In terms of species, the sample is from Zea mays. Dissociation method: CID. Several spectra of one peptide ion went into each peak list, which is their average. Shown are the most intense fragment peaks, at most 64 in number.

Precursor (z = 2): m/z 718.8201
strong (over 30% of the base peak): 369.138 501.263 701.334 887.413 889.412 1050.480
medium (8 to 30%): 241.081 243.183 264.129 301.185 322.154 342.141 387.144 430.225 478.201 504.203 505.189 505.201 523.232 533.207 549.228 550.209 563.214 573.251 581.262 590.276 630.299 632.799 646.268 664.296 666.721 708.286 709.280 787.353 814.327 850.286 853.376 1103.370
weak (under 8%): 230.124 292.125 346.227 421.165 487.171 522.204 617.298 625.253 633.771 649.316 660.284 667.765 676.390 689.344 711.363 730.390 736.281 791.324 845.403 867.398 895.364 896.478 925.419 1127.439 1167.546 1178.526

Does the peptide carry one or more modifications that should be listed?
None.

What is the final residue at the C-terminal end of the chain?
Lysine (K)

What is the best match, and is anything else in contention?
EEQYWAEAEGPK (confident, 99%)

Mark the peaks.
301.185  y3
430.225  y4
501.263  y5
630.299  y6
701.334  y7
887.413  y8
1050.480  y9
1178.526  y10
387.144  b3
550.209  b4
736.281  b5
581.262  y10-17^2
241.081  b2-18
369.138  b3-18
522.204  a4
708.286  a5
264.129  internal QY-28
292.125  internal QY
421.165  internal EQY
478.201  internal QYW

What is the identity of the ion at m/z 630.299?
The peak at m/z 630.299 is y6: the last 6 residues (EAEGPK), charge 1+.

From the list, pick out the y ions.
y3, y4, y5, y6, y7, y8, y9 and y10.

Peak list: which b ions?
b3, b4 and b5.